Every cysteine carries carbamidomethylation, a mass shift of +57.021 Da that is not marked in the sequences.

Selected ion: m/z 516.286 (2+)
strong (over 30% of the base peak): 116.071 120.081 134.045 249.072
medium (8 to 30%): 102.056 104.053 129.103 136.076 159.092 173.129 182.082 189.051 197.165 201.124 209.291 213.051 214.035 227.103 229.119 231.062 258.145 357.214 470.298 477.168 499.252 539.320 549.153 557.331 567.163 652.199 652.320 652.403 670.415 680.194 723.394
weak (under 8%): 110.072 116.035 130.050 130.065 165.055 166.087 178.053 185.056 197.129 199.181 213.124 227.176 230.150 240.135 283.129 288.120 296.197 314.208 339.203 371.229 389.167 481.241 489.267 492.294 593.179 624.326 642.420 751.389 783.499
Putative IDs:
1) KEVLSLLDD | very strong, 99%
Elemental formula: C45H78N10O17
Monoisotopic mass: 1030.5546 Da
Share of listed intensity explained: 33%
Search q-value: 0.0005
Observed mass: 1030.557 Da
Peptide ends: one end was not made by the enzyme
Order taken from the database: K1-E2
Matched peaks: {"y2": 249.072, "y1": 134.045, "b6": 670.415, "y2-18": 231.062, "E immonium": 102.056, "b5": 557.331, "b4": 470.298, "b2": 258.145, "b6-18": 652.403, "b3": 357.214, "b5-18": 539.320, "int. LSL": 314.208, "b2-18": 240.135, "a6": 642.420, "b3-18": 339.203, "y1-18": 116.035, "int. LSL-18": 296.197, "a2": 230.150, "b7": 783.499}

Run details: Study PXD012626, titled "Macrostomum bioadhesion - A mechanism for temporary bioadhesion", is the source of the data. Material from Macrostomum lignano was analysed. Peptides were generated by digestion with Lys-N. The measurements used Q Exactive as the mass spectrometer and HCD for fragmentation.